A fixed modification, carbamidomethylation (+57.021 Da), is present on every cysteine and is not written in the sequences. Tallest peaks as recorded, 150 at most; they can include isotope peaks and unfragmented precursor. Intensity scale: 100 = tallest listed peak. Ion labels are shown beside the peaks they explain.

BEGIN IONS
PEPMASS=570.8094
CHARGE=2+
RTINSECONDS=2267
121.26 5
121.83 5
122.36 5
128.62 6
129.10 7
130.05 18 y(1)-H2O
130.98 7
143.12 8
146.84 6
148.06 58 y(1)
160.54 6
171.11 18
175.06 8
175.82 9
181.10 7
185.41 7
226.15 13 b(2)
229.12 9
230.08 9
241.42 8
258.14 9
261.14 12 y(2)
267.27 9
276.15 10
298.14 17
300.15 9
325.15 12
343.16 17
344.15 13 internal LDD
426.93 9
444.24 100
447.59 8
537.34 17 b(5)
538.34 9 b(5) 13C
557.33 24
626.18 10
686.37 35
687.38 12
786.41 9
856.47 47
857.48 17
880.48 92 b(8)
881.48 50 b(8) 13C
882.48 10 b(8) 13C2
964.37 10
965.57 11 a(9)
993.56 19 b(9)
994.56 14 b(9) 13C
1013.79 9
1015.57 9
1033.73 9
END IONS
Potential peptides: {"KPTPILDDLE": "90%"}
PTMs: none | Molecular formula: C51H85N11O18 | Bonds covered: 4 of 9 | Protein's organism: Flavobacterium johnsoniae | Measured neutral mass: 1139.604 Da

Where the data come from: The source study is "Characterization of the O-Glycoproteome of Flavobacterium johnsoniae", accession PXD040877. Taxonomy: Flavobacterium johnsoniae UW101. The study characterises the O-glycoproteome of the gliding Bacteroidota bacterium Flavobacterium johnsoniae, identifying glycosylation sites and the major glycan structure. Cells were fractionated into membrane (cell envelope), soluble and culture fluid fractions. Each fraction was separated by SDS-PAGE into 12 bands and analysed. Recorded for this sample: strain: UW101; extract: SDS-PAGE gel bands, trypsin digest. The protease here was trypsin. Run on Orbitrap Fusion Lumos.